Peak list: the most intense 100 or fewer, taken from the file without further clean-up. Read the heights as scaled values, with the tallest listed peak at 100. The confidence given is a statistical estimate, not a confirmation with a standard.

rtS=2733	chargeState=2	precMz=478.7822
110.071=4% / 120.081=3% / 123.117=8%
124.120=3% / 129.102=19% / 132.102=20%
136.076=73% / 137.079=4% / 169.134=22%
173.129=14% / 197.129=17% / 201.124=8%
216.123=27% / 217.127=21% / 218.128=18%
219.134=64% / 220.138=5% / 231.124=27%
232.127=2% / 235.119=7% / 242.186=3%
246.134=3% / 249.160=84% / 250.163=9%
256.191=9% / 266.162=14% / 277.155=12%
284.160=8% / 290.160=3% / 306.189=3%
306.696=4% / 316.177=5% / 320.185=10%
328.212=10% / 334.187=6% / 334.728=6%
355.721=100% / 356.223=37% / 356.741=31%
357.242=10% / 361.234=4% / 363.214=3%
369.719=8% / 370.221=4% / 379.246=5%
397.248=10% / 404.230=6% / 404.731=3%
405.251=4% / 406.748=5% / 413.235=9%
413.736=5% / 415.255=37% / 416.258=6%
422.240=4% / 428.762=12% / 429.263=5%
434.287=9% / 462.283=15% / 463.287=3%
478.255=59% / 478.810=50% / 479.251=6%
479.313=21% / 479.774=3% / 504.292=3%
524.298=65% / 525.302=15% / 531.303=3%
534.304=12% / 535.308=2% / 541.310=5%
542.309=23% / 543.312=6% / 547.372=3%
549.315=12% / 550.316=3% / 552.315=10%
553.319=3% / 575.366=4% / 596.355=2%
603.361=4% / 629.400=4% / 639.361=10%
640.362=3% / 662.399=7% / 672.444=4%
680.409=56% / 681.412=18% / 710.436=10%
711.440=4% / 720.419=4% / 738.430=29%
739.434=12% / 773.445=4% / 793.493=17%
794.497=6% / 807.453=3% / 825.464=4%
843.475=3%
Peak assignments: 132.10 [y1+], 219.13 [y2+], 415.26 [y4+], 552.32 [y5+], 680.41 [y6+], 793.49 [y7+], 397.25 [y7++], 277.16 [b2+], 405.25 [b3+], 542.31 [b4+], 639.36 [b5+], 320.19 [b5++], 738.43 [b6+], 369.72 [b6++], 825.46 [b7+], 413.24 [b7++], 201.12 [y2-H2O+], 534.30 [y5-H2O+], 662.40 [y6-H2O+], 524.30 [b4-H2O+], 720.42 [b6-H2O+], 807.45 [b7-H2O+], 404.23 [b7-H2O++], 249.16 [a2+], 710.44 [a6+], 169.13 [int(PV-CO)], 197.13 [int(PV)], 235.12 [int(HP)], 242.19 [int(IK)], 266.16 [int(KH)], 284.16 [int(PVS)], 334.19 [int(HPV)], 363.21 [int(KHP)], 379.25 [int(IKH)], 462.28 [int(KHPV)], 110.07 [imm. H], 136.08 [imm. Y], 137.08 [imm. Y M+1], 220.14 [y2+ M+1], 250.16 [a2+ M+1], 370.22 [b6++ M+1], 404.73 [b7-H2O++ M+1], 413.74 [b7++ M+1], 416.26 [y4+ M+1], 463.29 [int(KHPV) M+1], 525.30 [b4-H2O+ M+1], 535.31 [y5-H2O+ M+1], 543.31 [b4+ M+1], 553.32 [y5+ M+1], 640.36 [b5+ M+1], 681.41 [y6+ M+1], 711.44 [a6+ M+1], 739.43 [b6+ M+1], 794.50 [y7+ M+1]
Top candidate: YIKHPVSL
Assignment confidence: very high
Competing matches: none
Precursor error: +0.8 ppm
Share of listed intensity explained: 58%
Backbone bonds with an ion: 7 of 7
Protein: 26S proteasome non-ATPase regulatory subunit 8 (PSMD8, P48556)
Species: Homo sapiens
Observed mass: 955.550 Da

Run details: The specimen is from Homo sapiens. Conditions of this sample: extract: HLA-I bound peptides (immunoprecipitation). Take into account that no protease digestion was applied to these peptides. Instrument: Orbitrap Fusion Lumos, HCD.